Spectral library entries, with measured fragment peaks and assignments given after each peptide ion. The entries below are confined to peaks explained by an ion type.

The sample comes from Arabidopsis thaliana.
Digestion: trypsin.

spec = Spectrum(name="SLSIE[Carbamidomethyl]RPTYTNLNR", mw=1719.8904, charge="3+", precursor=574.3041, mz=[173.128, 175.118, 183.112, 200.139, 201.122, 216.097, 228.133, 270.145, 288.155, 300.659, 516.288, 543.285, 567.802, 568.299, 617.329, 652.318, 660.835, 708.354, 717.377, 751.892, 752.381, 760.893, 817.439, 978.497], y=[31, 4, 1, 3, 11, 2, 2, 1, 2, 2, 2, 2, 5, 5, 2, 2, 19, 2, 15, 2, 4, 100, 1, 5], ann=["a2+", "y1+", "b2-H2O+", "internal NL-CO", "b2+", "internal TN", "internal NL", "b3-H2O+", "b3+", "y5-NH3++", "y4+", "internal SIE[Carbamidomethyl]R", "y9++", "prec-H2O+++", "y5+", "y10-NH3++", "y10++", "b12-NH3++", "y11++", "y12-H2O++", "y12-NH3++", "y12++", "y13++", "y8+"])
ID confidence: high, 90%

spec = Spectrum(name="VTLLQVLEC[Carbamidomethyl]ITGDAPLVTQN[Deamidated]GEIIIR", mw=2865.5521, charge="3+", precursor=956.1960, mz=[173.127, 175.118, 183.148, 201.122, 211.143, 215.138, 242.149, 274.103, 288.202, 296.196, 310.212, 314.207, 355.235, 401.286, 403.162, 427.291, 463.259, 514.370, 537.340, 538.326, 555.350, 636.408, 654.418, 677.391, 700.435, 767.502, 797.455, 798.441, 815.461, 926.491, 943.517, 1026.552, 1044.568, 1143.635, 1256.721, 1353.774, 1424.808, 1697.908], y=[10, 27, 20, 12, 34, 8, 9, 12, 16, 27, 17, 10, 6, 16, 8, 10, 7, 16, 6, 6, 16, 7, 19, 28, 67, 13, 8, 8, 75, 10, 44, 6, 100, 45, 10, 60, 9, 6], ann=["a2+", "y1+", "internal PL-CO", "b2+", "internal PL", "internal TL", "internal LQ", "internal TGD", "y2+", "b3-H2O+", "internal PLV", "b3+", "internal LLQ", "y3+", "internal LEC[Carbamidomethyl]", "b4+", "y8-H2O++", "y4+", "b5-H2O+", "b5-NH3+", "b5+", "b6-H2O+", "b6+", "y12++", "y6+", "b7+", "y7-H2O+", "y7-NH3+", "y7+", "y8-NH3+", "y8+", "y9-H2O+", "y9+", "y10+", "y11+", "y12+", "y13+", "y16+"])
ID confidence: very high, 99%

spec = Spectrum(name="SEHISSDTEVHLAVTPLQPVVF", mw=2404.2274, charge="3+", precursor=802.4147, mz=[169.133, 173.128, 183.149, 197.128, 201.123, 211.143, 242.149, 265.154, 296.196, 325.187, 336.129, 339.202, 354.140, 440.248, 461.276, 467.224, 554.259, 611.770, 668.311, 703.830, 753.363, 756.314, 794.883, 843.412, 852.415, 908.957, 972.984, 1085.479, 1335.625, 1406.666, 1505.715, 1588.755, 1606.764], y=[88, 17, 30, 100, 16, 28, 18, 42, 50, 18, 14, 65, 60, 17, 44, 40, 15, 41, 42, 84, 73, 17, 95, 16, 23, 38, 73, 26, 17, 19, 14, 17, 18], ann=["internal PV-CO", "internal IS-CO", "internal PL-CO", "internal PV", "internal IS", "internal PL", "internal LQ", "y2+", "internal PVV", "internal QPV", "b3-H2O+", "internal PLQ", "b3+", "internal TPLQ", "y4+", "b4+", "b5+", "b11++", "b12++", "b13++", "b14++", "b7+", "b15-H2O++", "b16-H2O++", "b16++", "b17++", "b18++", "b10+", "b12+", "b13+", "b14+", "b15-H2O+", "b15+"])
ID confidence: very high, 99%

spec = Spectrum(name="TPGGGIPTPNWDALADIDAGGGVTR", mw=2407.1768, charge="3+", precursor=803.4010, mz=[157.133, 158.092, 159.091, 171.112, 175.118, 185.127, 199.107, 201.122, 212.102, 259.140, 269.124, 276.166, 300.155, 302.113, 370.173, 373.149, 382.208, 398.181, 410.203, 432.256, 455.261, 465.245, 483.256, 489.277, 513.209, 546.299, 580.306, 584.248, 596.282, 617.336, 663.344, 681.356, 711.312, 732.364, 845.448, 892.452, 960.476, 1013.500, 1031.513, 1078.531, 1144.596, 1193.565, 1215.634, 1246.596, 1247.594, 1264.597, 1330.660], y=[6, 6, 31, 6, 28, 10, 7, 12, 18, 7, 7, 9, 15, 8, 9, 6, 16, 7, 6, 9, 25, 23, 69, 16, 47, 50, 8, 14, 6, 74, 15, 53, 25, 100, 45, 36, 83, 6, 84, 7, 22, 10, 13, 6, 6, 29, 8], ann=["internal AL-CO", "y1-NH3+", "imm W", "a2+", "y1+", "internal AL", "b2+", "internal VT", "internal PN", "y2-NH3+", "internal PGGG", "y2+", "internal DAL", "internal WD", "b5+", "internal WDA", "internal PGGGI", "internal PNW", "internal PTPN", "y4+", "a6+", "b6-H2O+", "b6+", "y5+", "internal PNWD", "y6+", "b7+", "internal PNWDA", "internal PTPNW", "y7+", "b8-H2O+", "b8+", "internal PTPNWD", "y8+", "y9+", "b10+", "y10+", "y11-H2O+", "y11+", "b11+", "y12+", "b12+", "y13+", "b13-H2O+", "b13-H2O+ iso1", "b13+", "y14+"])
ID confidence: high, 95%